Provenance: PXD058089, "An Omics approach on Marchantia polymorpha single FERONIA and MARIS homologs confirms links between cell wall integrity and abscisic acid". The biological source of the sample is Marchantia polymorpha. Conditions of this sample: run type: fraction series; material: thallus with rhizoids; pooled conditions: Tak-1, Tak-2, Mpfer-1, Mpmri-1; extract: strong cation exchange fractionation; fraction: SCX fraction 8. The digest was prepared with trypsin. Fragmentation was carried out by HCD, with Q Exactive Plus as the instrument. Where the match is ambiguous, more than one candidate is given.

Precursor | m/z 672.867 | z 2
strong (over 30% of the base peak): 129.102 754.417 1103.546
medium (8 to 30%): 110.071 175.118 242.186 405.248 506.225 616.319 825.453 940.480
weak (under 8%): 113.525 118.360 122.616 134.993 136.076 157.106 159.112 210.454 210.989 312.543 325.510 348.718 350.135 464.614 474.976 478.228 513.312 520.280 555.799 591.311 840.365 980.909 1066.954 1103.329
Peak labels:
175.118 → y1+ +R
513.312 → y5+
754.417 → y8+ +PGS
825.453 → y9+ +A
940.480 → y10+ +D
1103.546 → y11+ +Y
616.319 → y12++ +K
242.186 → b2+ +IK
405.248 → b3+ +Y
520.280 → b4+ +D
591.311 → b5+ +A
157.106 → y1-H2O+
350.135 → int(YDA)
478.228 → int(KYDA)
136.076 → immonium Y
Peptide: IKYDAPGSPAVAR
How sure: near certain
Alternative assignments: none in contention
Protein: Extradiol ring-cleavage dioxygenase class III enzyme subunit B domain-containing protein (AXG93_4273s1240, A0A176VEQ1); Observed mass: 1343.719 Da